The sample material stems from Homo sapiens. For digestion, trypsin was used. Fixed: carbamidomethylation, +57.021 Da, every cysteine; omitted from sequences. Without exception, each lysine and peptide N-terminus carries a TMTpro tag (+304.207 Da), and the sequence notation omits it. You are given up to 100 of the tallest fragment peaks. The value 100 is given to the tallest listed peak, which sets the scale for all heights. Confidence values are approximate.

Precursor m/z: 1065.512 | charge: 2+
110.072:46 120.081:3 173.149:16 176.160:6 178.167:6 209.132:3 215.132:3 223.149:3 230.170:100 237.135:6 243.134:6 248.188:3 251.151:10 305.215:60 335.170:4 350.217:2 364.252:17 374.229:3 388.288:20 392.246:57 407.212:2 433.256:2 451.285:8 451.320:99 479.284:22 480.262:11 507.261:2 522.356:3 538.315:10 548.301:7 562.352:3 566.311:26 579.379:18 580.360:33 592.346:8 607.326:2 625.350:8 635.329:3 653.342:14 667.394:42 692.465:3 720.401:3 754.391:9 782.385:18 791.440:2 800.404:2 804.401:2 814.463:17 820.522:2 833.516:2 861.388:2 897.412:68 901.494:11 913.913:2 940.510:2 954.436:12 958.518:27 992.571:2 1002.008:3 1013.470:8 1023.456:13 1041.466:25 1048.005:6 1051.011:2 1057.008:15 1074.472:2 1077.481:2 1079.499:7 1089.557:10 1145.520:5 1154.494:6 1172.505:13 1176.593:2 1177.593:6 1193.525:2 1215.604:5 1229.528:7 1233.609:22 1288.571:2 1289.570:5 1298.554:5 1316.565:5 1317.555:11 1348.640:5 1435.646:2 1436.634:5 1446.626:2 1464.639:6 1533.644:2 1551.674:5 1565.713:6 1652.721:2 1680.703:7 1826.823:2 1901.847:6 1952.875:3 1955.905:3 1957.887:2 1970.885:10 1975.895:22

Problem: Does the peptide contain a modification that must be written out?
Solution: Modifications to report: none.

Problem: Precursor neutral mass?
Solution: 2129.009 Da, which is the difference m/z − 1.00728 multiplied by 2.

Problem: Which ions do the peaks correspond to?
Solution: 451.32 y1 +K; 580.36 y2 +E; 667.39 y3 +S; 814.46 y4 +F; 901.49 y5 +S; 958.52 y6 +G; 1089.56 y7 +M; 1176.59 y8 +S; 1233.61 y9 +G; 1348.64 y10 +D; 392.25 b1 +S; 566.31 b3 +SS; 653.34 b4 +S; 782.39 b5 +E; 897.41 b6 +D; 954.44 b7 +G; 1041.47 b8 +S; 1172.51 b9 +M; 1229.53 b10 +G; 1316.57 b11 +S; 562.35 y2-18; 940.51 y6-18; 1215.60 y9-18; 548.30 b3-18; 635.33 b4-18; 1023.46 b8-18; 1154.49 b9-18; 1298.55 b11-18; 364.25 a1; 451.29 a2; 538.32 a3; 625.35 a4; 754.39 a5; 1013.47 a8; 1288.57 a11; 120.08 imm(F); 305.22 whole tag

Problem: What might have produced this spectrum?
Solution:
1. SSSSEDGSMGSFSEK (confident)

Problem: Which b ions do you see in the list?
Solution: b1, b3, b4, b5, b6, b7, b8, b9, b10 and b11.

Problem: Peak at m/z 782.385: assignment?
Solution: The peak at m/z 782.385 is b5: the first 5 residues (SSSSE), charge 1+.